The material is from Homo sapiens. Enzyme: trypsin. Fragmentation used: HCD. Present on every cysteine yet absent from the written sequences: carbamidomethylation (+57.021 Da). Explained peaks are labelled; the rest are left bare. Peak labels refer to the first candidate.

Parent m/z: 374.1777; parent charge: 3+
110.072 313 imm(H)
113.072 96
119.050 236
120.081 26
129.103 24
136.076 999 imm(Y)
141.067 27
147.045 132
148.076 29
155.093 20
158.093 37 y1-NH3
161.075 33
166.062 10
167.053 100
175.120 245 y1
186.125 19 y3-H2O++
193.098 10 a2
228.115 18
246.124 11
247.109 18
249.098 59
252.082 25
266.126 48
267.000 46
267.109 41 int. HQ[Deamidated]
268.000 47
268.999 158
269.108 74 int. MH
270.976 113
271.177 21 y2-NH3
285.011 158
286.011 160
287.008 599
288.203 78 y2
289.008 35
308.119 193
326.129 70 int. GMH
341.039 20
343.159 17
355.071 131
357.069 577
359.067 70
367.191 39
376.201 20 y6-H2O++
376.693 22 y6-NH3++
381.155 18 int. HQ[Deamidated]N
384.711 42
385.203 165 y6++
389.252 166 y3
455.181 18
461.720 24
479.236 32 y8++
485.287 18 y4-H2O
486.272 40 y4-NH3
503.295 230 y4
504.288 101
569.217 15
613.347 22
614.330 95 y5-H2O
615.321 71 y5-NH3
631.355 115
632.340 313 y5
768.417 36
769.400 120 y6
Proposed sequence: YGMHQ[Deamidated]NTLR
Match probability: 95%
Modified residues: deamidation on Q5 | Formula: C47H73N15O15S | Matched intensity: 47% | Cleavages seen: 7 of 8 | Species: Homo sapiens | Neutral mass: 1119.511 Da | Order not shown by the fragments: G2-M3